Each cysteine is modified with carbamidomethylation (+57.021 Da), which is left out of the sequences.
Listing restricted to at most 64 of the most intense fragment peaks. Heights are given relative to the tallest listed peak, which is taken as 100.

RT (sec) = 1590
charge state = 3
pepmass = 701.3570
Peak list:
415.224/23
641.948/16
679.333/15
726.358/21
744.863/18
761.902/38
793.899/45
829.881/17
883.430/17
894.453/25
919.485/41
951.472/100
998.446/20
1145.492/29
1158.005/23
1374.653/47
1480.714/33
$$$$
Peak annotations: 761.90 [y_14-64^2+]; 793.90 [y_14^2+]; 883.43 [y_8]; 951.47 [y_17^2+]; 1145.49 [y_10]
Best match: SIDSLVITKM(ox)DGTTNEHPK, 90%
Molecular formula: C88H148N24O33S | Calculated mass: 2101.0361 Da | Error: +6.2 ppm | Intensity explained: 44% | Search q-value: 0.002 | Precursor neutral mass: 2101.049 Da

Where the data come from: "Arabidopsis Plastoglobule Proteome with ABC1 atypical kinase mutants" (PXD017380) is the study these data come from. organism=Arabidopsis thaliana. Sample conditions: strain: Col-0; time: 2.5 weeks growth; medium: soil, 16 hour photoperiod. Digestion enzyme: trypsin. Mass spectrometer used: Q Exactive.